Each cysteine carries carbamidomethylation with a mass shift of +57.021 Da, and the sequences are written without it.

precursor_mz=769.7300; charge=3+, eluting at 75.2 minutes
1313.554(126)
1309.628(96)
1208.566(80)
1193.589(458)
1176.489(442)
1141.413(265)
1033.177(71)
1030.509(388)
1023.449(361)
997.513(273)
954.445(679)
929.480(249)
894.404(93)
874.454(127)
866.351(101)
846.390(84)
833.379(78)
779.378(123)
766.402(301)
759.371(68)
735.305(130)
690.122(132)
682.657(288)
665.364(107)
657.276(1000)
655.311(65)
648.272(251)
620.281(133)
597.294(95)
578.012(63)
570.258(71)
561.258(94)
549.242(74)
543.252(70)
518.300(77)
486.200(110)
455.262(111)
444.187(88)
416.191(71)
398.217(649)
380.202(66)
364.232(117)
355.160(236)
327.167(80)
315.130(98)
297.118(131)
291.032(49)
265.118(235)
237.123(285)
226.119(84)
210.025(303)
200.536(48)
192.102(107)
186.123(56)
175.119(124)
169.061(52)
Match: EGQFVKPQTVYTYTFKNEK
Conf.: very likely
Other possibilities: none in contention
Mods: none; Precursor mass error: +4.3 ppm; Cleavages seen: 8 of 18; Observed mass: 2306.168 Da; Order taken from the database: E1-Q3, F4-V5, K6-V10, K16-K19
What each peak is:
169.061,b2-H2O
297.118,b3-H2O
315.130,b3
327.167,int. PQT
444.187,b4-H2O
455.262,int. KPQT
518.300,y4
543.252,b5-H2O
561.258,b5
597.294,y9++
665.364,y5
766.402,y6
929.480,y7
997.513,b9-H2O
1030.509,y8
1193.589,y9
Probably co-isolated: LIHSENFEEYMK [z=2] - b3 364.232, y4 570.258, y9 1176.489, y10 1313.554

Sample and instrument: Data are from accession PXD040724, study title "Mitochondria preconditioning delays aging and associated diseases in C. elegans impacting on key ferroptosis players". Sample origin: Caenorhabditis elegans. Experimental condition: material: whole worms; extract: tryptic digest of worm lysate. Digestion enzyme: trypsin. Mass spectrometer used: Q Exactive.